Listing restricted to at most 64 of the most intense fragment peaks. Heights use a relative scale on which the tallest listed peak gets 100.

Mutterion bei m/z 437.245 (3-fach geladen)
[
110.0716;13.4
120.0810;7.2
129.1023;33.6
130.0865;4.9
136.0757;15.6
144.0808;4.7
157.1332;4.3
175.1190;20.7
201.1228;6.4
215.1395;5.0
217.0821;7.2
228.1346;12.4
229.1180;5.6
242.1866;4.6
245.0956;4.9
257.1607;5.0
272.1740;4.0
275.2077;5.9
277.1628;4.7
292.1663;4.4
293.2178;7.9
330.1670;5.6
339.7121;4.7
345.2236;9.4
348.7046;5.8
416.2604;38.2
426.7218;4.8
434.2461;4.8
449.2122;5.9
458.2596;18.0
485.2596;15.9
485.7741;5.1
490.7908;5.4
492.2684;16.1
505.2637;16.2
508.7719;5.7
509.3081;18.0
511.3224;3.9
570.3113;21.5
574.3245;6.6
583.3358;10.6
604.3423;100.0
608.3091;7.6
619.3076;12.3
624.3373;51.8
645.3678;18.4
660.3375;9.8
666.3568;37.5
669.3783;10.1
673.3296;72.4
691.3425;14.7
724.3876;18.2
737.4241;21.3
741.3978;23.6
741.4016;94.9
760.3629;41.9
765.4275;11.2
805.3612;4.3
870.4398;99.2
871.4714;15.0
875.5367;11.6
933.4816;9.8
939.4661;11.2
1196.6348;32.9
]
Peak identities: 604.3423 (y6), 870.4398 (y8), 741.4016 (y7), 1196.6348 (y12), 570.3113 (y11++), 175.1190 (y1), 485.2596 (y9++), 110.0716 (H immonium), 228.1346 (b3), 426.7218 (y8-H2O++)
Top hit: LGGLVEHGATISR
ID confidence: confident
Elemental formula: C56H96N18O18
Matched intensity: 37%
Protein: glutamine--fructose-6-phosphate transaminase (isomerizing) (CHLRE_08g375500v5, A0A2K3DHP2)
Position in protein: 365-377
Order taken from the database: G8-S12
Further peaks fit a co-eluting peptide: LKSEILDAYKK/3 at m/z 436.59, with 242.1866 (b2), 275.2077 (y2), 458.2596 (b4), 509.3081 (y4), 624.3373 (y5), 737.4241 (y6)

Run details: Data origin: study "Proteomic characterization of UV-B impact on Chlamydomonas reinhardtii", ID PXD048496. The sample comes from Chlamydomonas reinhardtii. Conditions of this sample: material: cells, membrane-enriched pellet; treatment: UV-B; time: 16 h; medium: High Salt Medium. Enzyme used for proteolysis: trypsin. Acquisition was done on Q Exactive HF.